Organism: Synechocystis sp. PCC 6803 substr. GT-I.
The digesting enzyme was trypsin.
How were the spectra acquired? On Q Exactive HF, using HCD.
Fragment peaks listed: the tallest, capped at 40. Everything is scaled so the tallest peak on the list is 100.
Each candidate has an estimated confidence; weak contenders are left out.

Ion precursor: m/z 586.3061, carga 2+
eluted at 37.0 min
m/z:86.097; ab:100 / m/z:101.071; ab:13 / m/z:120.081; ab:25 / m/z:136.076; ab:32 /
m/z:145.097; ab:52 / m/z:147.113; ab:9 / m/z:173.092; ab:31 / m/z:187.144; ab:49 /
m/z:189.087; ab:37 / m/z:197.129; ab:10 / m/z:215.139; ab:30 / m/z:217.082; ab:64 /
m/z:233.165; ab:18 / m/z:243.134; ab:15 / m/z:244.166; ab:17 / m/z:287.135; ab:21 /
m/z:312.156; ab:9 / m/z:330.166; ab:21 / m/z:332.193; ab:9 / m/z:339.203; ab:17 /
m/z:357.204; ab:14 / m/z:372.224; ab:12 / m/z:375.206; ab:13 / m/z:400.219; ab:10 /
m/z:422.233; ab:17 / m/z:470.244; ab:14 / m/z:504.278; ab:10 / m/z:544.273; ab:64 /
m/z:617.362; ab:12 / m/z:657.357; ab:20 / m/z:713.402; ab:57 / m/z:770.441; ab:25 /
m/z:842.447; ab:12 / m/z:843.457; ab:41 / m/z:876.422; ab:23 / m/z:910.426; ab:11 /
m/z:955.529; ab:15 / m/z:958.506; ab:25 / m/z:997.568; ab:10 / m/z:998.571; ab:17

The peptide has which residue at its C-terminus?
It is lysine (K).

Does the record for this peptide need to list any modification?
No.

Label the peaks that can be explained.
86.10 imm(L/I)
101.07 imm(Q)
147.11 y1
189.09 a2
217.08 b2
244.17 y2
312.16 b3-H2O
330.17 b3
339.20 internal PQI
357.20 y6^2
375.21 y3
470.24 internal PQIM
713.40 y6
842.45 y7
955.53 y8

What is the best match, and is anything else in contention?
SELEPQIMPK
Confidence: 99%

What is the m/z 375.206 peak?
At m/z 375.206 the ion is y3, which denotes the last 3 residues (MPK), charge 1+.

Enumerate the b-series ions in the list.
b2 and b3.

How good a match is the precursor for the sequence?
The calculated m/z is 586.3050, so the error is +1.9 ppm.